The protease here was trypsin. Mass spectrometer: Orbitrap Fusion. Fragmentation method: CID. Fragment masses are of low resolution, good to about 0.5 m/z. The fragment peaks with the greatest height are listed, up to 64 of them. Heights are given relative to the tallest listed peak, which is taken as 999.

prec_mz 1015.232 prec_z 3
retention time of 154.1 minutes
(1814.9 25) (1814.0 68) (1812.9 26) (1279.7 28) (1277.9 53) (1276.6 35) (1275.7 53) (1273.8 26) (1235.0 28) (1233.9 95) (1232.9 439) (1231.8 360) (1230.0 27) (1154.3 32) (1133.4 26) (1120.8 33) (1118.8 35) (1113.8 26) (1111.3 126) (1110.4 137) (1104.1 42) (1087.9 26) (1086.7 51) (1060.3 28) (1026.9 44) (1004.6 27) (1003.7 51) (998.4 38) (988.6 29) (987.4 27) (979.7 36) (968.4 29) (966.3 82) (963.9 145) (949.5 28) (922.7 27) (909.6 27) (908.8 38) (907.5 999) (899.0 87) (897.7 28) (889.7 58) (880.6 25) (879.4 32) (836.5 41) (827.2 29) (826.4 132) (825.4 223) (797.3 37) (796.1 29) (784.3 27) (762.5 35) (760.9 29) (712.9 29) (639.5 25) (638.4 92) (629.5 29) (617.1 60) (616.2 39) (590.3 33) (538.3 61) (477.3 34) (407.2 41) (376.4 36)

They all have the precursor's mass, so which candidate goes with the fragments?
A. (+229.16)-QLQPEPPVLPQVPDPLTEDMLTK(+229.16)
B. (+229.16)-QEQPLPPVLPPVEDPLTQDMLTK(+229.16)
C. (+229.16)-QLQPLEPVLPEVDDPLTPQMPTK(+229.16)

Answer: B
Matching b and y ions: 13 for A, 15 for B and 4 for C.

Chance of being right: 0.99
Matched peaks: y1 at 376.4, y2 at 477.3, y3 at 590.3, y9²⁺ at 638.4, b5 at 825.4, b5+i at 826.4, y5 at 836.5, y15²⁺ at 963.9, y18²⁺ at 1110.4, b8 at 1118.8, b9 at 1231.8, y9 at 1275.7, y9+i at 1276.6, y14 at 1812.9